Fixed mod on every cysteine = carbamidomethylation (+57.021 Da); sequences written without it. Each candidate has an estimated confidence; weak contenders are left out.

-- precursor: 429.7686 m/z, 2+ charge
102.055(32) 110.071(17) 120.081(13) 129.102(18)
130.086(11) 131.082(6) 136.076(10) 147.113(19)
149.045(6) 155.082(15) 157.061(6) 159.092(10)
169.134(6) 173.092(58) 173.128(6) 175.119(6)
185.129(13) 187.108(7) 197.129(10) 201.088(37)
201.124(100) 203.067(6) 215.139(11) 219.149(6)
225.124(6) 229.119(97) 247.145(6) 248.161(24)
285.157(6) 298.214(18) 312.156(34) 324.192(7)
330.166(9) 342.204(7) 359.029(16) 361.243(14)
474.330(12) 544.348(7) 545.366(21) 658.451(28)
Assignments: 147.113 (y1 +K), 248.161 (y2 +T), 361.243 (y3 +L), 474.330 (y4 +L), 545.366 (y5 +A), 658.451 (y6 +L), 201.088 (b2 +AE), 129.102 (y1-H2O), 130.086 (y1-NH3), 173.092 (a2), 298.214 (int(LAL)), 102.055 (immonium E)
Best match: AELALLTK - 0.99
Chemical formula: C39H71N9O12; Precursor error: +0.5 ppm; Matched intensity: 39%; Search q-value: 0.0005; Observed mass: 857.523 Da

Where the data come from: The sample is from Bombyx mori. Experimental condition: material: whole animal; time: egg, freshly laid (white); stage: egg. Protease used: trypsin. For these measurements the instrument was Orbitrap Exploris 480 and fragmentation was done by HCD.